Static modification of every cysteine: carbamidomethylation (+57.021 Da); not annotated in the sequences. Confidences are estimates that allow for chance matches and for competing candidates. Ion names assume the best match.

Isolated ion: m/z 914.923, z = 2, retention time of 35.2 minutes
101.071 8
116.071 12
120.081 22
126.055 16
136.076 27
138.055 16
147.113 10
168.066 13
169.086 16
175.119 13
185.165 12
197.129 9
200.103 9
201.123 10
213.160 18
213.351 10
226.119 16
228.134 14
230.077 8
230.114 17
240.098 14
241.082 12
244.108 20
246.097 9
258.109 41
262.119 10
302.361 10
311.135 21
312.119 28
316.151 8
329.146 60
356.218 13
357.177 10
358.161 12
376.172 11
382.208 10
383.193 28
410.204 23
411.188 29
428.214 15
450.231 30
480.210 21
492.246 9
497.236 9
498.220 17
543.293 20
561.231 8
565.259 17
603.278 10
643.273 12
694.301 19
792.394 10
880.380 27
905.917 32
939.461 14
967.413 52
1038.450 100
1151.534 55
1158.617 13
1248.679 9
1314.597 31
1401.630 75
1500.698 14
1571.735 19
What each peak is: a1 101.07, Imm-Y 136.08, y1 175.12, a2 230.11, b2-H2O 240.10, b2-NH3 241.08, b2 258.11, b3-H2O 311.14, b3-NH3 312.12, b3 329.15, b4-H2O 410.20, b4-NH3 411.19, b4 428.21, y4 450.23, b5-H2O 497.24, b5-NH3 498.22, y5 565.26, y6 694.30, y7 880.38, parent-H2O^2 905.92, y8 967.41, y9 1038.45, y10 1151.53, y11 1314.60, y12 1401.63, y13 1500.70, y14 1571.74
Candidate sequences: {"QEAVSYIASWEDSSTR": "high"}
Modified residues: none
Theoretical neutral mass: 1827.8275 Da
Intensity explained: 63%
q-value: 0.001
Residues the ladder does not order: Q1-E2, S13-T15

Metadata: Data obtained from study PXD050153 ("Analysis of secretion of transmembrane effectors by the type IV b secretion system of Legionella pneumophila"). The sample derives from Legionella pneumophila. The protein sample was treated with trypsin for digestion. Mass spectrometer Q Exactive, fragmentation HCD.